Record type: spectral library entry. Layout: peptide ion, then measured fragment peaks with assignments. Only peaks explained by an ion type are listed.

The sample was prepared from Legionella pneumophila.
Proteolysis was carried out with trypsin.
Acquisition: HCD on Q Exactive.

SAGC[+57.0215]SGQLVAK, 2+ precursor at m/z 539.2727
101.072	64	imm(Q)
129.066	35	AG internal
129.103	101	y1-H2O
130.087	65	y1-NH3
131.082	999	a2
133.043	180	imm(C(cam))
147.113	197	y1
159.077	635	b2
186.088	25	GQ internal
190.065	96	GC[+57.0215]-CO internal
198.088	45	b3-H2O
200.140	44	y2-H2O
216.098	150	b3
218.060	169	GC[+57.0215] internal
218.150	355	y2
248.071	19	C[+57.0215]S internal
273.120	68	SGQ internal
289.097	34	AGC[+57.0215] internal
299.172	51	GQL internal
305.092	20	GC[+57.0215]S internal
317.219	177	y3
342.706	70	y7-H2O²⁺
348.134	45	a4
376.128	28	b4
386.204	103	SGQL internal
398.240	18	GQLV internal
430.303	118	y4
431.727	93	y8²⁺
433.150	22	C[+57.0215]SGQ internal
558.362	43	y5
615.384	306	y6
684.407	20	y7-H2O
702.416	745	y7
743.316	18	b8-H2O
862.447	156	y8
919.469	621	y9
Posterior probability: 0.99